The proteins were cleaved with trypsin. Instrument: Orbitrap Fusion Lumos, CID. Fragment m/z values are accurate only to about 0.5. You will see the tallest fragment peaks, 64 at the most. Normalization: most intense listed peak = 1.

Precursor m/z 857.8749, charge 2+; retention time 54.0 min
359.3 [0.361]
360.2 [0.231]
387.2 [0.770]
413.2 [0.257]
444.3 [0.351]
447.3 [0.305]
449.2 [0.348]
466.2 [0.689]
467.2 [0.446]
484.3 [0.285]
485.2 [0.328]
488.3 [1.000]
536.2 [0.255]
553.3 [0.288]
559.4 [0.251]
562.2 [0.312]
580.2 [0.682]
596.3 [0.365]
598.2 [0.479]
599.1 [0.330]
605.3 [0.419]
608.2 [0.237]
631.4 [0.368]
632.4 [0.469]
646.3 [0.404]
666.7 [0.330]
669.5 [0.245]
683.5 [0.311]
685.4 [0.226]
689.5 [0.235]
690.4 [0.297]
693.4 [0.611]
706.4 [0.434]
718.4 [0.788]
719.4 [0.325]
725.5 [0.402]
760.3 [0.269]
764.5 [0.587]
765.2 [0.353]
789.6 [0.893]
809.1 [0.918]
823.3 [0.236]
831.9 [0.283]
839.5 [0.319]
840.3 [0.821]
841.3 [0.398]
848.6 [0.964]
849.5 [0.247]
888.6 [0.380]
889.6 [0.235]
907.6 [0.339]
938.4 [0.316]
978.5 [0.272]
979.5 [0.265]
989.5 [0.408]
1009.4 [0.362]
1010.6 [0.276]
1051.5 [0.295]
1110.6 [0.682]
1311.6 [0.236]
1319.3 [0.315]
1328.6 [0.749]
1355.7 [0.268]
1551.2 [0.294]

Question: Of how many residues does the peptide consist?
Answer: Number of residues: 15.

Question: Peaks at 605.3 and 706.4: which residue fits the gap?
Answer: Observed difference: 101.1. Matching residue: threonine (T). Residue mass: 101.0.

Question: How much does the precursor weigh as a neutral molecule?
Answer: Evaluating 2 × (m/z − 1.00728) gives 1713.735 Da.

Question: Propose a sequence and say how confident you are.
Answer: MDINMTAEYSATPDR
Assignment confidence: confident, 99%

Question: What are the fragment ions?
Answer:
mz,ion
387.2,y3
488.3,y4
559.4,y5
646.3,y6
938.4,y8
1009.4,y9
1110.6,y10
1355.7,y12
360.2,b3
605.3,b5
706.4,b6
1328.6,b12
669.5,y12-H2O²⁺
760.3,b7-NH3
1051.5,b9-H2O
1311.6,b12-NH3
1010.6,y9+i

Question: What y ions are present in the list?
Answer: y3, y4, y5, y6, y8, y9, y10 and y12.